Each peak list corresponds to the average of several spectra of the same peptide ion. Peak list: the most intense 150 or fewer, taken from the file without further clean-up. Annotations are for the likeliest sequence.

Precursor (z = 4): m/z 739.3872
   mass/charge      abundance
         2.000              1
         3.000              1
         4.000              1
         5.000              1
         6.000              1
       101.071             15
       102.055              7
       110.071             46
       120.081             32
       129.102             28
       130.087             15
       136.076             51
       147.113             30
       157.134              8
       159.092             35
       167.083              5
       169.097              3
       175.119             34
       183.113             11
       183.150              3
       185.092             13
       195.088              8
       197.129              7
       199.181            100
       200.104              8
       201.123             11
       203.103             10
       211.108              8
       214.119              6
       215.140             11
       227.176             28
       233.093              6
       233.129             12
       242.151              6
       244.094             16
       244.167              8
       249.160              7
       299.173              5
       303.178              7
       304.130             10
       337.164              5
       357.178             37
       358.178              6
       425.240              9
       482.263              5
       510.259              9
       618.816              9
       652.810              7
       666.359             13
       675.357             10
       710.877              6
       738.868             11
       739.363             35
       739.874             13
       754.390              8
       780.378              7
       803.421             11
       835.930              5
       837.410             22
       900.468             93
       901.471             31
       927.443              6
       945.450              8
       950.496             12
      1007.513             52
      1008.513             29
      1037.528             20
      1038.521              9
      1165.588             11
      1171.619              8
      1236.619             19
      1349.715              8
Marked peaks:
175.119: y1 +R
666.359: y5
803.421: y6 +H
900.468: y7 +P
1037.528: y8 +H
1165.588: y9 +Q
1236.619: y10 +A
618.816: y10 2+
1349.715: y11 +I
675.357: y11 2+
710.877: y12 2+ +A
754.390: y13 2+ +S
835.930: y14 2+ +Y
227.176: b2 +LI
1171.619: b12
510.259: y8-H2O 2+
1007.513: y17-H2O 2+
950.496: b19-H2O 2+
199.181: a2
183.113: int(IS-H2O)
185.092: int(TT-H2O)
195.088: int(GH)
197.129: int(TI-H2O)
200.104: int(AQ)
201.123: int(IS)
203.103: int(TT)
215.140: int(TI)
337.164: int(AQH)
101.071: immonium Q
110.071: immonium H
120.081: immonium F
136.076: immonium Y
901.471: y7 13C
1038.521: y8 13C
Peptide call: LISGGIGHSTTFLYSAIAQHPHYNTIR (prob. 0.99)
Molecular formula: C134H204N38O38
Monoisotopic mass: 2953.5199 Da
Bond coverage: 13 of 26
Protein match: Protein YdcF (ydcF, P34209)
Protein positions: 66-92
Protein's organism: Escherichia coli
Order not fixed by the main ion series: S3-F12, Y23-I26

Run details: The biological material was derived from Escherichia coli. The fragmentation method was HCD.